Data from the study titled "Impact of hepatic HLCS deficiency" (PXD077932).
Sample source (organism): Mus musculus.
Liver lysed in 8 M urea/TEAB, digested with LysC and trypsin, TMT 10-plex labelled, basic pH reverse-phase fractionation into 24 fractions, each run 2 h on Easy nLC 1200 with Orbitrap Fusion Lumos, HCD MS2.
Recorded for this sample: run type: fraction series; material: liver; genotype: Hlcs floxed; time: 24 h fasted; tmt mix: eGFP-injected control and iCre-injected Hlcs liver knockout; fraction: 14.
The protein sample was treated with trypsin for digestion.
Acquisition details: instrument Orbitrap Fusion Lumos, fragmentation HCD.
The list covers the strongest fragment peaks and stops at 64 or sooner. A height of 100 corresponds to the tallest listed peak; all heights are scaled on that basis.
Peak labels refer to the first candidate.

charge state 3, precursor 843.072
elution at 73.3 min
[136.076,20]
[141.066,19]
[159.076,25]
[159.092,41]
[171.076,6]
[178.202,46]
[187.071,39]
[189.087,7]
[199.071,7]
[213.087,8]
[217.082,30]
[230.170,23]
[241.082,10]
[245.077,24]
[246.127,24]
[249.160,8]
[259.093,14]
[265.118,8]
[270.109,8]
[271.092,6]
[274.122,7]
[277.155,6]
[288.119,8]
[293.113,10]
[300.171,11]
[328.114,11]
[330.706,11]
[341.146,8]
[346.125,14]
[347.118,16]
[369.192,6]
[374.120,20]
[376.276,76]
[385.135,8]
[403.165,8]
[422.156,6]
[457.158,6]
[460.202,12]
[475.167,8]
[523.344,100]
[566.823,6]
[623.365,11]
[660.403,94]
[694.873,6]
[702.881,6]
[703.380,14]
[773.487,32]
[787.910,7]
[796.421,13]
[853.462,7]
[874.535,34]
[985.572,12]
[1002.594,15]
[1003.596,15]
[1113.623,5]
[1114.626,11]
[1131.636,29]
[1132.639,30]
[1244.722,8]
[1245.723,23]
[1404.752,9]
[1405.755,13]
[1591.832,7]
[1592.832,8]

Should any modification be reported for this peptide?
Yes, it is modified: carbamidomethylation on C10 and a TMT 6/10/11-plex tag on K18.

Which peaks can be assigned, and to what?
y1 +K[TMT6plex] at 376.28, y2 +F at 523.34, y3 +H at 660.40, y3^2+ at 330.71, y4 +L at 773.49, y5 +T at 874.54, y6 +Q at 1002.59, y7 +E at 1131.64, y8 +I at 1244.72, y9 +C[Carbamidomethyl] at 1404.75, y9^2+ at 702.88, b2 +GE at 187.07, b3 +T at 288.12, y6-17 at 985.57, y7-18 at 1113.62, b3-18 at 270.11, b4-18 at 385.14, a2 at 159.08, internal-TD-28 at 189.09, internal-TD-18 at 199.07, internal-TD at 217.08, internal-EE-18 at 241.08, internal-DE at 245.08, internal-C[Carbamidomethyl]I-28 at 246.13, internal-YL-28 at 249.16, internal-EE at 259.09, internal-EY-28 at 265.12, internal-C[Carbamidomethyl]I at 274.12, internal-YL at 277.16, internal-EY at 293.11, internal-LW at 300.17, internal-ETD-18 at 328.11, internal-ETD at 346.13, internal-WC[Carbamidomethyl] at 347.12, internal-DEE at 374.12, internal-C[Carbamidomethyl]IE at 403.17, internal-EEY at 422.16, internal-LWC[Carbamidomethyl] at 460.20, internal-ETDE at 475.17, immonium Y at 136.08, immonium W at 159.09, tag ion at 230.17, y6 M+1 at 1003.60, y7 M+1 at 1132.64, y9 M+1 at 1405.76

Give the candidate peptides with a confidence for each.
GETDEEYLWC[Carbamidomethyl]IEQTLHFK[TMT6plex]
Estimated probability: 99%
Could also be: none in contention